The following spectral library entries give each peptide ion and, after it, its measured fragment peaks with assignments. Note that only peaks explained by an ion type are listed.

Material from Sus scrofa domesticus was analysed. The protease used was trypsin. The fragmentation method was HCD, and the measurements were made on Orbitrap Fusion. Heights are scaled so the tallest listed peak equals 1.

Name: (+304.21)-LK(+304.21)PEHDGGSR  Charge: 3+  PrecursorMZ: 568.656
110.071  0.25 (imm H)
175.119  0.23 (y(1))
376.194  1.00 (y(4))
390.297  0.15 (a(1))
418.292  0.55 (b(1))
425.797  0.46 (b(2)²⁺)
491.219  0.15 (y(5))
628.281  0.26 (y(6))
643.837  0.14 (y(9)²⁺)
644.343  0.15 (y(9)²⁺ isotope)
854.375  0.96 (y(8))
Assignment confidence: 99%